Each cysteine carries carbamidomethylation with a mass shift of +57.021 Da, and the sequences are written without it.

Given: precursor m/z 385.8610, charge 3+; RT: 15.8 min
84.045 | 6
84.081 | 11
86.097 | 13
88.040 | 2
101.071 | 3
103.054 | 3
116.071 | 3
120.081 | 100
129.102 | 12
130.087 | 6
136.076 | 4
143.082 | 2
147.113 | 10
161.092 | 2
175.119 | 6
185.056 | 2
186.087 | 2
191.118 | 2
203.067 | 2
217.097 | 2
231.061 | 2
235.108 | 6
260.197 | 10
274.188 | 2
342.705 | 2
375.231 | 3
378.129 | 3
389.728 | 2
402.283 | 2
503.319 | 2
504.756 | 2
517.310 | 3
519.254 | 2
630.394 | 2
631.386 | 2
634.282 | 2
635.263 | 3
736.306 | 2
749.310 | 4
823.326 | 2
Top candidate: FDDFQKDLK - near certain, 99%
Modified residues: none | Formula: C53H78N12O17 | Theoretical neutral mass: 1154.5608 Da | Precursor error: +0.3 ppm | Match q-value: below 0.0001 | From protein: Spectrin alpha chain, non-erythrocytic 1 (SPTAN1, Q13813) | Residues: 1133-1141 | Species: Homo sapiens
Peaks accounted for: 147.113 is y1, 260.197 is y2, 375.231 is y3, 503.319 is y4, 631.386 is y5, 389.728 is y6^2+, 504.756 is y8^2+, 378.129 is b3, 129.102 is y1-H2O, 130.087 is y1-NH3, 235.108 is a2, 203.067 is internal DD-CO, 231.061 is internal DD, 519.254 is internal DFQK, 84.045 is imm. Q-NH3, 84.081 is imm. K-NH3, 86.097 is imm. L/I, 88.040 is imm. D, 101.071 is imm. Q, 120.081 is imm. F

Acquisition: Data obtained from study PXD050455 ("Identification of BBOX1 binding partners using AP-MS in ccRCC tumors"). Species sampled: Homo sapiens. Sample conditions: material: cell-derived xenograft tumor; extract: HA-agarose immunoprecipitate, tryptic digest. The sample was digested using trypsin. Instrument = Q Exactive HF; fragmentation = HCD.